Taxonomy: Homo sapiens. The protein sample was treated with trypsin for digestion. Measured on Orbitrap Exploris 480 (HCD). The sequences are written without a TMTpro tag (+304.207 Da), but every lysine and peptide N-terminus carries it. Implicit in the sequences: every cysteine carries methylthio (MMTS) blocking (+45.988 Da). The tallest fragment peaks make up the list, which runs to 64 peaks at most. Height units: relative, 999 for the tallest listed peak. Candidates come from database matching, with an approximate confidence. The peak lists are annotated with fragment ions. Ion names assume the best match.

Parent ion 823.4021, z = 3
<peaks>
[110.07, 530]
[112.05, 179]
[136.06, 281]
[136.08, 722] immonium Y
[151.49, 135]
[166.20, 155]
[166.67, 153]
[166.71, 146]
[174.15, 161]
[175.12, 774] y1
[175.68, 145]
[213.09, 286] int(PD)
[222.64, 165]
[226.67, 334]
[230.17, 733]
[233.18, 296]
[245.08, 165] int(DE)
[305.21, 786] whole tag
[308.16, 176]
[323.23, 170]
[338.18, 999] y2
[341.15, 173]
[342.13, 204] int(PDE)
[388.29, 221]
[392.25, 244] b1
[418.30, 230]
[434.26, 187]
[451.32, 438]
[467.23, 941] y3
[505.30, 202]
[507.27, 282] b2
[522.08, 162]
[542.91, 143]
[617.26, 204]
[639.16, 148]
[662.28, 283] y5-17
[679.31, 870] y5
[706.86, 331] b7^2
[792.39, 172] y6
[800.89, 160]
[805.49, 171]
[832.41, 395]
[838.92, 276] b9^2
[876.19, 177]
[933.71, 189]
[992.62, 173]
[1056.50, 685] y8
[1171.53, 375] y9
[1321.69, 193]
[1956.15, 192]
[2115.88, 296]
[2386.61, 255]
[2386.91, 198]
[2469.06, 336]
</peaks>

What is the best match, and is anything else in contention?
1. SDENKDDYTIPDEYR (very strong)

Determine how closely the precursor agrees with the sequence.
The expected m/z is 823.4073, making the error -6.3 ppm.